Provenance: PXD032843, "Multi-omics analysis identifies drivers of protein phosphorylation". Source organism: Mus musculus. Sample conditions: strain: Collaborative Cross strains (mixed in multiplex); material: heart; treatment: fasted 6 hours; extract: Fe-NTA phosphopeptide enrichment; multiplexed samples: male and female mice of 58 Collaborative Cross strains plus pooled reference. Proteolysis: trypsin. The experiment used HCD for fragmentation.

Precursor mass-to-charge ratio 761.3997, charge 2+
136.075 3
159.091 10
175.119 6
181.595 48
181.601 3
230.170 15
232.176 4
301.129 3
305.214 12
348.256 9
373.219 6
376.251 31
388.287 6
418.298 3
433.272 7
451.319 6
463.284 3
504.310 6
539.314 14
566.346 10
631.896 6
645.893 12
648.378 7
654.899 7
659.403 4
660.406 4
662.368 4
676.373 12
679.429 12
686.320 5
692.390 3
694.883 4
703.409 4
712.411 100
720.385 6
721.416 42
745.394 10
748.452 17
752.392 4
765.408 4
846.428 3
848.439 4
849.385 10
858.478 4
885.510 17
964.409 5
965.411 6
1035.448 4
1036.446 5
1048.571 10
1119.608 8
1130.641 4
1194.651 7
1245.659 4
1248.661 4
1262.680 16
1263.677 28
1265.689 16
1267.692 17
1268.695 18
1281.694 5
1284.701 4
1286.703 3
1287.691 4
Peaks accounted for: 566.35 y2 +K[TMTpro]D; 679.43 y3 +L; 846.43 y4 +S[Phospho]; 376.25 b1 +[TMTpro]-A; 539.31 b2 +Y; 676.37 b3 +H; 694.88 b6(2+) +S[Phospho]LK[TMTpro]; 748.45 y4-H3PO4; 885.51 y5-H3PO4; 1048.57 y6-H3PO4; 745.39 b4-H3PO4; 858.48 b5-H3PO4; 645.89 b6-H3PO4(2+); 348.26 a1; 648.38 a3; 712.41 p-H3PO4(2+); 752.39 p-H2O(2+); 301.13 int(YH); 136.08 imm(Y); 305.21 whole tag
Best candidate: [TMTpro]-AYHS[Phospho]LK[TMTpro]D
How sure: almost certain
Bond coverage: 6 of 6
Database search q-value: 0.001
Observed mass: 1520.785 Da
Residues the ladder does not order: none